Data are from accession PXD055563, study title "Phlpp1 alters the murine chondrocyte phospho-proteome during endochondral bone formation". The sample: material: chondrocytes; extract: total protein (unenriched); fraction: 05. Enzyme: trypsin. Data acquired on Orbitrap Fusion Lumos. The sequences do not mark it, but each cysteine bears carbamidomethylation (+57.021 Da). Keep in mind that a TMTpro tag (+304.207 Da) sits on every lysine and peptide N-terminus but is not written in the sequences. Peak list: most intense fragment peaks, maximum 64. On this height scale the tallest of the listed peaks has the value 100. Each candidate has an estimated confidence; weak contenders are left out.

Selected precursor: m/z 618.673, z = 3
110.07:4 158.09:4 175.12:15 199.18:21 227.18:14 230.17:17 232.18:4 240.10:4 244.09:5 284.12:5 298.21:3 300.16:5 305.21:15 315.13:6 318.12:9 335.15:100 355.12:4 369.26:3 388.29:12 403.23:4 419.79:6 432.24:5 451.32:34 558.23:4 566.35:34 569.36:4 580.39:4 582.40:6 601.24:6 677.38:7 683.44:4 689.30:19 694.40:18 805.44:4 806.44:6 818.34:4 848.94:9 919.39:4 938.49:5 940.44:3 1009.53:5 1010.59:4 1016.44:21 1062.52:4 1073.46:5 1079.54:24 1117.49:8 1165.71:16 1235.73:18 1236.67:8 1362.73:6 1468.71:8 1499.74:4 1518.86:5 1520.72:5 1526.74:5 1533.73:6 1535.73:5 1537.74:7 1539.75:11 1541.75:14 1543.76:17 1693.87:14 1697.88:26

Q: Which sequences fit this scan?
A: KTPTEAPADCR (0.99)

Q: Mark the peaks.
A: 158.09 is y1-NH3, 175.12 is y1, 284.12 is internal-PAD, 300.16 is internal-TPT, 305.21 is tag ion, 318.12 is y2-NH3, 335.15 is y2, 369.26 is b1^2, 419.79 is b2^2, 601.24 is y5-NH3, 689.30 is y6, 694.40 is b8-NH3^2, 818.34 is y7, 919.39 is y8, 1016.44 is y9, 1117.49 is y10, 1165.71 is b5